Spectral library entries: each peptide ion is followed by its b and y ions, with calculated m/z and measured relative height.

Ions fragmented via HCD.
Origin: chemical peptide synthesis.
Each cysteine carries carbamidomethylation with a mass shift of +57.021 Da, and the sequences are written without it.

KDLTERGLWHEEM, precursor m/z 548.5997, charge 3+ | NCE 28
758.348: 100 y12++
683.349: 50 b11++
618.828: 42 b10++
700.835: 34 y11++
150.058: 33 y1
747.870: 19 b12++
545.202: 15 y4
644.293: 14 y10++
279.101: 10 y2
550.298: 7 b9++
244.129: 6 b2
529.248: 5 y8++
408.144: 4 y3
372.206: 3 b6++
593.769: 3 y9++
357.213: 2 b3
731.282: 2 y5
901.387: 2 y7
913.510: 2 b8
1099.589: 2 b9
457.259: 1 b8++
587.304: 1 b5

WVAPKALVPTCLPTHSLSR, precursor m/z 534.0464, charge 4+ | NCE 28
634.824: 100 y11++
423.552: 50 y11+++
797.426: 41 y7
616.677: 20 y17+++
766.461: 14 b7
286.155: 13 b2
535.774: 13 y9++
586.298: 13 y10++
592.998: 11 y16+++
399.217: 9 y7++
684.359: 9 y12++
649.700: 7 y18+++
865.529: 7 b8
462.267: 6 y4
776.419: 6 y14++
700.374: 5 y6
300.167: 4 y5++
910.510: 4 y8
455.759: 3 y8++
383.734: 2 b7++
433.268: 2 b8++
653.377: 2 b6
740.901: 2 y13++
1070.541: 2 y9
599.326: 1 y5

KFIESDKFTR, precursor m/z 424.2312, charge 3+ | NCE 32
882.432: 100 y7
423.235: 83 y3
753.389: 61 y6
551.330: 41 y4
276.171: 38 b2
571.796: 32 y9++
498.261: 23 y8++
666.357: 22 y5
441.719: 19 y7++
175.119: 17 y1
377.198: 17 y6++
424.729: 14 b7++
518.297: 7 b4
995.520: 6 b8

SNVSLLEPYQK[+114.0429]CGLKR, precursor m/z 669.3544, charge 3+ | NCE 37
202.082: 100 b2
1263.663: 78 y9
632.335: 75 y9++
875.488: 22 y6
633.350: 21 y5
1003.547: 19 y7
175.119: 18 y1
1166.610: 14 y8
301.151: 10 b3
473.319: 10 y4
583.809: 10 y8++
1392.705: 10 y10
303.214: 6 y2
502.277: 5 y7++
438.248: 3 y6++
696.856: 3 y10++
809.940: 3 y12++